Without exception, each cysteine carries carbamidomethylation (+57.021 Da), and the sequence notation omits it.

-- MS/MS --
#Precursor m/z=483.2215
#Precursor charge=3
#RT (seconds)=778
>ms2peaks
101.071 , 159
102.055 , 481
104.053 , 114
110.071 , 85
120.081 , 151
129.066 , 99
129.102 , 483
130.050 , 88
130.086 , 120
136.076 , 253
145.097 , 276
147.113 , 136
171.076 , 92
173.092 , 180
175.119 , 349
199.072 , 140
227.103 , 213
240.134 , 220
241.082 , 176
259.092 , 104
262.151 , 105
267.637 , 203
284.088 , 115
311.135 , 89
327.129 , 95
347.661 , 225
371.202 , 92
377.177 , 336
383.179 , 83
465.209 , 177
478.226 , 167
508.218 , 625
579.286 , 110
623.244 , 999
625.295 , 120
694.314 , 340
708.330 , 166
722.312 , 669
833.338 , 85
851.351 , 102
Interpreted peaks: 101.07 imm. Q; 102.06 a1; 104.05 imm. M; 175.12 y1; 227.10 PE internal; 240.13 b2-H2O; 371.20 KNQ internal; 377.18 y3; 508.22 y4; 579.29 b5-H2O; 623.24 y5; 708.33 b6-H2O; 722.31 y6; 833.34 y7-H2O; 851.35 y7
Top hit: EKNQPEVDMSDR
How sure: firm
Not ruled out: none
Formula: C57H94N18O24S; Monoisotopic mass: 1446.6409 Da; Share of listed intensity explained: 53%; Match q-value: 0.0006; Protein match: Ras suppressor protein 1 (RSU1, Q15404); Precursor neutral mass: 1446.643 Da; Residues the ladder does not order: E1-P5, S10-D11

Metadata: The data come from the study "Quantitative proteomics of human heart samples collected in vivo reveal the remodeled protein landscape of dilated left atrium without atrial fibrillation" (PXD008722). The origin of the sample is Homo sapiens. Sample details: material: right atrium biopsy; clinical group: mitral valve regurgitation; fraction: 5. Protein digestion was performed with trypsin. The measurements used Q Exactive as the mass spectrometer and HCD for fragmentation.